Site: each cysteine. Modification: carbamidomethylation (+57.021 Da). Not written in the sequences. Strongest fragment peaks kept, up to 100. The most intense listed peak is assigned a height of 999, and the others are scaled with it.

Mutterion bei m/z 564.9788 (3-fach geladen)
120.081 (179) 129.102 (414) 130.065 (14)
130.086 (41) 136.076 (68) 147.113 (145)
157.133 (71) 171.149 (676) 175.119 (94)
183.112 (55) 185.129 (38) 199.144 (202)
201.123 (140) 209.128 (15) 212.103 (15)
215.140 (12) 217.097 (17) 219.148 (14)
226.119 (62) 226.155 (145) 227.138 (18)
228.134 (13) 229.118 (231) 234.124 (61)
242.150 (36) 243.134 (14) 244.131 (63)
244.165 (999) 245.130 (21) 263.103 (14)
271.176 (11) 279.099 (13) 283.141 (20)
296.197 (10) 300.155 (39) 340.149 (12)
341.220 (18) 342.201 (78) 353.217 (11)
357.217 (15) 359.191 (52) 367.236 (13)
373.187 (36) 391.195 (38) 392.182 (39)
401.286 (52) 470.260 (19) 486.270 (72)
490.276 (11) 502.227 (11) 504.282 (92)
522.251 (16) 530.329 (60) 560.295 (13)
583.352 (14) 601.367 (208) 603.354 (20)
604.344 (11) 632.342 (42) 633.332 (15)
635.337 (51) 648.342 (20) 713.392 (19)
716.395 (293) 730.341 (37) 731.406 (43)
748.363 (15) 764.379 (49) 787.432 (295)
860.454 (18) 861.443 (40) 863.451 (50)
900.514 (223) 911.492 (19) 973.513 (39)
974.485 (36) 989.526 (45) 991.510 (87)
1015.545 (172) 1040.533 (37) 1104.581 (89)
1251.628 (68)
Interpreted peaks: y1 +K at 147.113 | y2 +P at 244.165 | y3 +D at 359.191 | y4 +Y at 522.251 | y5 +L at 635.337 | y6 +E at 764.379 | y7 +V at 863.451 | y8 +Q at 991.510 | y9 +L at 1104.581 | b2 +VV at 199.144 | y1-H2O at 129.102 | y1-NH3 at 130.086 | y2-H2O at 226.155 | y2-NH3 at 227.138 | y8-NH3 at 974.485 | a2 at 171.149 | internal-EL-CO at 215.140 | internal-QV at 228.134 | internal-LQ at 242.150 | internal-EL at 243.134 | internal-DK at 244.131 | internal-FD at 263.103 | internal-YD at 279.099 | internal-LQV at 341.220 | internal-FDK at 391.195 | internal-LYD at 392.182 | internal-LQVE at 470.260 | internal-FDKL at 504.282 | Imm-F at 120.081 | Imm-Y at 136.076
Interpretation: VVFDKLQVELYDPK
Reliability: very high
Modified residues: none; Elemental formula: C80H125N17O23; Monoisotopic mass: 1691.9134 Da; Mass error: +0.7 ppm; Matched intensity: 55%; Backbone bonds with an ion: 10 of 13; Source protein: Alpha-2-macroglobulin bait region domain-containing protein (DPMN_036569, A0A9D4MBR8); Residues the ladder does not order: F3-K5
Likely co-fragmented peptide: IDLADAEIIR [z=2] - y1 at 175.119 | b2 at 229.118 | b3 at 342.201 | y3 at 401.286 | y4 at 530.329 | y5 at 601.367 | y6 at 716.395 | y7 at 787.432 | y8 at 900.514 | y9 at 1015.545

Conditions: The sample derives from Dreissena polymorpha. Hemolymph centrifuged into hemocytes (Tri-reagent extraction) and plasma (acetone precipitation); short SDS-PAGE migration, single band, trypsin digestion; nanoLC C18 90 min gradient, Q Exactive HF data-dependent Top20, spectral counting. Proteins were digested with trypsin. Which instrument? Q Exactive HF.